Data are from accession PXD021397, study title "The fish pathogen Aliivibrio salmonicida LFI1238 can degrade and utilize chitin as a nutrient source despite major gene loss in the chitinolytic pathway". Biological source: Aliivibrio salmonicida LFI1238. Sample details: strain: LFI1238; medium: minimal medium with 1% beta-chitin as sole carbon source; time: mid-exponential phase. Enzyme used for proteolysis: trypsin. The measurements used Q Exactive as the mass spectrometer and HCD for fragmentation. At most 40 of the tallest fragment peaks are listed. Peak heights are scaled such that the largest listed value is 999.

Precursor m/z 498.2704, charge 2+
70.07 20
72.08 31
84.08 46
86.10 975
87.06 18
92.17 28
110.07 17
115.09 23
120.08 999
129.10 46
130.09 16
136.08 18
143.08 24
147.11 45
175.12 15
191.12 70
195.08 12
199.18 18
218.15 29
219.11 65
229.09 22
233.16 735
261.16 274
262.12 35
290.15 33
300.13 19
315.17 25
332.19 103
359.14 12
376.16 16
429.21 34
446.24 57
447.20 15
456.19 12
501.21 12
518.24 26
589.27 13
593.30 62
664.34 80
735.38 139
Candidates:
1. LFAAFNNAK [0.99]
PTMs: none
Intensity explained: 94%
Protein match: Pyruvate dehydrogenase E1 component (aceE, B6ELF6)
Organism: Aliivibrio salmonicida
Measured neutral mass: 994.526 Da
Peaks accounted for:
- imm. F, 120.08
- imm. L/I, 86.10
- a2+, 233.16
- b2+, 261.16
- y7+, 735.38
- b3+, 332.19
- b6+, 664.34
- int. FA-CO, 191.12
- int. FA, 219.11
- y5+, 593.30
- y4+, 446.24
- imm. K-NH3, 84.08
- y1-H2O+, 129.10
- y1+, 147.11
- int. FN, 262.12
- y4-NH3+, 429.21
- int. FAA, 290.15
- y2+, 218.15
- y3-NH3+, 315.17
- int. AA, 143.08
- int. AA-CO, 115.09
- int. NN, 229.09
- int. NNA, 300.13
- imm. N, 87.06
- int. FNN, 376.16
- y1-NH3+, 130.09
- int. AFNN, 447.20